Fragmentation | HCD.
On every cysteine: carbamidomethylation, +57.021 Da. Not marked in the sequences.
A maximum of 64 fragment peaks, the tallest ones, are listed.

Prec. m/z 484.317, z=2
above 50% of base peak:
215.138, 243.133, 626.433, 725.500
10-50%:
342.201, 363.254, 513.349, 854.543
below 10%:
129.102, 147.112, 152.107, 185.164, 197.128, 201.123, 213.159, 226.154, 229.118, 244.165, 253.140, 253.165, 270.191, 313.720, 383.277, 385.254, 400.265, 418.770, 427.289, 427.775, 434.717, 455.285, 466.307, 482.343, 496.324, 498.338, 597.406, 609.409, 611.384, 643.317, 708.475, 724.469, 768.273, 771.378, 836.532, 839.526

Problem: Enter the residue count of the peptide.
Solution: Peptide length = 8 residues.

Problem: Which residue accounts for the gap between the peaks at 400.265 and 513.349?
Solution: The peaks are 113.084 apart, matching leucine or isoleucine (L/I) with residue mass 113.084.

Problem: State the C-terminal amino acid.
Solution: It is lysine (K).

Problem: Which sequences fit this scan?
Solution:
1. LEVILRPK [0.99]

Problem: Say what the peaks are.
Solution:
mz,ion
725.500,y6
243.133,b2
626.433,y5
215.138,a2
513.349,y4
854.543,y7
342.201,b3
363.254,y6²⁺
400.265,y3
418.770,y7-H2O²⁺
244.165,y2
185.164,int VI-CO
724.469,b6
482.343,int VILR
427.775,y7²⁺
836.532,y7-H2O
708.475,y6-NH3
383.277,int ILR
213.159,int VI
201.123,int EV-CO
455.285,b4
313.720,y5²⁺
129.102,y1-H2O
270.191,int LR
427.289,a4
229.118,int EV
609.409,y5-NH3
496.324,y4-NH3
226.154,y2-H2O
147.112,y1

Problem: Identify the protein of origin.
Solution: Exosome complex component RRP46 (EXOSC5, Q9NQT4), residues 76 to 83.

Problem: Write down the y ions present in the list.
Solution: y1, y2, y3, y4, y5, y6 and y7.

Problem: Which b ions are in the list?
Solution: b2, b3, b4 and b6.